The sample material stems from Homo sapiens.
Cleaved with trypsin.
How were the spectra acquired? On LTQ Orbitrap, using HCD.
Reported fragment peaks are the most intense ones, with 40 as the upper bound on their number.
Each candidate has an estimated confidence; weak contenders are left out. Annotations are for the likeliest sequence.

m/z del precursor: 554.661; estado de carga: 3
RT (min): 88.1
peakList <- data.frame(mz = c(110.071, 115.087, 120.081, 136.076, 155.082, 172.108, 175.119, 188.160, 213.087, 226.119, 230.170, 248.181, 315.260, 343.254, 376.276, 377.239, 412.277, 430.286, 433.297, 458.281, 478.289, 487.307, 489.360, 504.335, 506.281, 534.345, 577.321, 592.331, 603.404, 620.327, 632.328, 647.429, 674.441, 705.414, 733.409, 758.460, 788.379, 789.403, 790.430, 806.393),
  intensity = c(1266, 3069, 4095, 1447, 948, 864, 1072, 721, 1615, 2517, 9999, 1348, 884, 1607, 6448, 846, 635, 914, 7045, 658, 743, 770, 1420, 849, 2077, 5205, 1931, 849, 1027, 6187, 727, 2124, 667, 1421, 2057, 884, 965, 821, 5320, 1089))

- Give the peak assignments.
  376.276 → y1 +K(tmt)
433.297 → y2 +G
534.345 → y3 +T
647.429 → y4 +L
377.239 → b1 +(tmt)-F
506.281 → b2 +E
620.327 → b3 +N
733.409 → b4 +L
790.430 → b5 +G
758.460 → y5-NH3
478.289 → a2
592.331 → a3
705.414 → a4
155.082 → internal-GP
226.119 → internal-PQ
120.081 → immonium F
230.170 → whole tag

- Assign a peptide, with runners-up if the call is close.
  (tmt)-FENLGPQLTGK(tmt), very strong

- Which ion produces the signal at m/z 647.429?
  The signal at m/z 647.429 is annotated y4: the last 4 residues (LTGK), charge 1+.

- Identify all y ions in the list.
  y1, y2, y3 and y4.